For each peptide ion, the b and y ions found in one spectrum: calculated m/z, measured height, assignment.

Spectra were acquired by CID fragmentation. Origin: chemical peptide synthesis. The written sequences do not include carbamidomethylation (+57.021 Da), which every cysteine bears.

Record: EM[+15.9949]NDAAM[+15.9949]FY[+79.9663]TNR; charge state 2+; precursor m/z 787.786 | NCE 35
moz=277.085; I=4; ion=b2
moz=289.162; I=6; ion=y2
moz=390.210; I=37; ion=y3
moz=391.128; I=9; ion=b3
moz=499.694; I=6; ion=y7^2
moz=506.155; I=6; ion=b4
moz=535.212; I=2; ion=y8^2
moz=577.192; I=8; ion=b5
moz=592.726; I=9; ion=y9^2
moz=633.239; I=75; ion=y4
moz=648.229; I=8; ion=b6
moz=649.747; I=23; ion=y10^2
moz=723.265; I=19; ion=y11^2
moz=780.308; I=58; ion=y5
moz=795.265; I=2; ion=b7
moz=927.343; I=100; ion=y6
moz=942.333; I=6; ion=b8
moz=998.380; I=89; ion=y7
moz=1069.417; I=36; ion=y8
moz=1184.444; I=13; ion=y9
moz=1185.363; I=12; ion=b9
moz=1298.487; I=14; ion=y10
moz=1400.453; I=9; ion=b11
moz=1445.523; I=2; ion=y11

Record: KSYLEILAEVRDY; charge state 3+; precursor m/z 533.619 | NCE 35
moz=182.081; I=11; ion=y1
moz=216.134; I=1; ion=b2
moz=276.642; I=2; ion=y4^2
moz=297.108; I=22; ion=y2
moz=311.166; I=1; ion=b5^2
moz=341.164; I=8; ion=y5^2
moz=367.708; I=14; ion=b6^2
moz=376.682; I=41; ion=y6^2
moz=379.198; I=1; ion=b3
moz=424.250; I=58; ion=b7^2
moz=433.224; I=25; ion=y7^2
moz=453.209; I=39; ion=y3
moz=459.768; I=89; ion=b8^2
moz=489.766; I=7; ion=y8^2
moz=492.282; I=9; ion=b4
moz=524.290; I=39; ion=b9^2
moz=552.278; I=73; ion=y4
moz=554.288; I=2; ion=y9^2
moz=573.824; I=31; ion=b10^2
moz=621.324; I=18; ion=b5
moz=651.874; I=63; ion=b11^2
moz=681.320; I=85; ion=y5
moz=692.361; I=2; ion=y11^2
moz=709.388; I=100; ion=b12^2
moz=734.408; I=77; ion=b6
moz=735.877; I=30; ion=y12^2
moz=752.357; I=84; ion=y6
moz=847.492; I=42; ion=b7
moz=865.441; I=6; ion=y7
moz=918.529; I=12; ion=b8
moz=1047.572; I=8; ion=b9

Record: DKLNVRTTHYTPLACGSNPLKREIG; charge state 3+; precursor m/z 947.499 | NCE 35
moz=406.753; I=5; ion=y7^2
moz=463.775; I=8; ion=y8^2
moz=474.267; I=22; ion=y4
moz=533.294; I=11; ion=b9^2
moz=535.801; I=5; ion=y10^2
moz=570.325; I=8; ion=b5
moz=602.362; I=14; ion=y5
moz=614.825; I=24; ion=b10^2
moz=615.817; I=24; ion=y11^2
moz=651.335; I=19; ion=y12^2
moz=665.349; I=65; ion=b11^2
moz=707.877; I=11; ion=y13^2
moz=713.875; I=14; ion=b12^2
moz=715.446; I=11; ion=y6
moz=726.426; I=14; ion=b6
moz=756.404; I=100; ion=y14^2
moz=770.418; I=27; ion=b13^2
moz=805.936; I=51; ion=b14^2
moz=806.927; I=41; ion=y15^2
moz=812.499; I=84; ion=y7
moz=827.473; I=11; ion=b7
moz=885.951; I=27; ion=b15^2
moz=888.459; I=27; ion=y16^2
moz=914.462; I=22; ion=b16^2
moz=926.542; I=24; ion=y8
moz=928.521; I=11; ion=b8
moz=956.989; I=3; ion=y17^2
moz=957.978; I=8; ion=b17^2
moz=1007.512; I=8; ion=y18^2
moz=1013.574; I=14; ion=y9
moz=1015.000; I=35; ion=b18^2
moz=1058.036; I=8; ion=y19^2
moz=1065.580; I=24; ion=b9
moz=1070.595; I=46; ion=y10
moz=1120.068; I=8; ion=b20^2
moz=1136.087; I=8; ion=y20^2
moz=1184.115; I=30; ion=b21^2
moz=1185.621; I=8; ion=y21^2
moz=1228.643; I=30; ion=b10
moz=1230.626; I=59; ion=y11
moz=1242.642; I=14; ion=y22^2
moz=1262.166; I=5; ion=b22^2
moz=1299.184; I=16; ion=y23^2
moz=1301.663; I=51; ion=y12
moz=1329.691; I=24; ion=b11
moz=1414.747; I=8; ion=y13
moz=1511.800; I=62; ion=y14
moz=1539.828; I=3; ion=b13
moz=1612.848; I=8; ion=y15

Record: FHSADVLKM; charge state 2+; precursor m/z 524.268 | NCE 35
moz=150.058; I=1; ion=y1
moz=278.153; I=18; ion=y2
moz=279.619; I=4; ion=b5^2
moz=285.135; I=89; ion=b2
moz=329.153; I=1; ion=b6^2
moz=372.167; I=9; ion=b3
moz=385.695; I=2; ion=b7^2
moz=391.237; I=6; ion=y3
moz=443.204; I=4; ion=b4
moz=449.743; I=15; ion=b8^2
moz=450.734; I=45; ion=y8^2
moz=490.306; I=22; ion=y4
moz=558.231; I=15; ion=b5
moz=605.333; I=4; ion=y5
moz=657.299; I=15; ion=b6
moz=676.370; I=11; ion=y6
moz=763.402; I=100; ion=y7
moz=770.383; I=80; ion=b7
moz=898.478; I=9; ion=b8
moz=900.461; I=2; ion=y8

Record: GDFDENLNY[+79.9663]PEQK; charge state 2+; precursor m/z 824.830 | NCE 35
moz=275.171; I=8; ion=y2
moz=320.124; I=2; ion=b3
moz=404.214; I=3; ion=y3
moz=429.673; I=1; ion=y6^2
moz=435.151; I=5; ion=b4
moz=486.215; I=2; ion=y7^2
moz=501.267; I=100; ion=y4
moz=543.237; I=3; ion=y8^2
moz=564.194; I=10; ion=b5
moz=607.758; I=6; ion=y9^2
moz=665.272; I=11; ion=y10^2
moz=678.237; I=22; ion=b6
moz=738.806; I=34; ion=y11^2
moz=744.296; I=50; ion=y5
moz=791.321; I=38; ion=b7
moz=796.319; I=35; ion=y12^2
moz=858.339; I=60; ion=y6
moz=905.364; I=10; ion=b8
moz=971.423; I=25; ion=y7
moz=1085.466; I=30; ion=y8
moz=1148.393; I=73; ion=b9
moz=1214.509; I=8; ion=y9
moz=1245.446; I=3; ion=b10
moz=1329.536; I=4; ion=y10
moz=1374.489; I=7; ion=b11
moz=1502.547; I=13; ion=b12

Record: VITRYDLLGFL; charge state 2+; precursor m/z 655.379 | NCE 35
moz=279.170; I=8; ion=y2
moz=336.192; I=12; ion=y3
moz=431.245; I=2; ion=b7^2
moz=449.276; I=10; ion=y4
moz=470.309; I=2; ion=b4
moz=487.787; I=2; ion=b8^2
moz=516.298; I=7; ion=b9^2
moz=549.303; I=1; ion=y9^2
moz=562.360; I=3; ion=y5
moz=589.832; I=100; ion=b10^2
moz=633.372; I=5; ion=b5
moz=748.399; I=6; ion=b6
moz=840.450; I=2; ion=y7
moz=861.483; I=19; ion=b7
moz=974.567; I=58; ion=b8
moz=1031.588; I=32; ion=b9
moz=1097.599; I=8; ion=y9
moz=1178.657; I=6; ion=b10

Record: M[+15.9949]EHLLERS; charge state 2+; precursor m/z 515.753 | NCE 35
moz=262.151; I=11; ion=y2
moz=277.085; I=5; ion=b2
moz=377.714; I=100; ion=y6^2
moz=385.181; I=2; ion=b6^2
moz=391.194; I=21; ion=y3
moz=414.144; I=22; ion=b3
moz=442.235; I=3; ion=y7^2
moz=463.232; I=42; ion=b7^2
moz=504.278; I=54; ion=y4
moz=527.228; I=10; ion=b4
moz=617.362; I=37; ion=y5
moz=640.312; I=9; ion=b5
moz=754.421; I=35; ion=y6
moz=769.355; I=9; ion=b6
moz=883.463; I=4; ion=y7

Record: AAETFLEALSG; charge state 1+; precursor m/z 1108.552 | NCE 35
moz=589.319; I=2; ion=y6
moz=633.324; I=3; ion=b6
moz=762.367; I=8; ion=b7
moz=833.404; I=32; ion=b8
moz=946.488; I=89; ion=b9
moz=1033.520; I=100; ion=b10

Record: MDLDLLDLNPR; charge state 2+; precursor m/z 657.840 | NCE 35
moz=247.075; I=8; ion=b2
moz=272.172; I=38; ion=y2
moz=360.159; I=9; ion=b3
moz=386.215; I=55; ion=y3
moz=420.751; I=2; ion=y7^2
moz=475.186; I=21; ion=b4
moz=499.299; I=34; ion=y4
moz=534.806; I=10; ion=y9^2
moz=588.270; I=39; ion=b5
moz=592.320; I=2; ion=y10^2
moz=614.326; I=100; ion=y5
moz=701.354; I=42; ion=b6
moz=727.410; I=84; ion=y6
moz=816.381; I=20; ion=b7
moz=840.494; I=25; ion=y7
moz=929.465; I=35; ion=b8
moz=955.521; I=24; ion=y8
moz=1043.508; I=28; ion=b9
moz=1068.605; I=12; ion=y9
moz=1140.561; I=1; ion=b10
moz=1183.632; I=3; ion=y10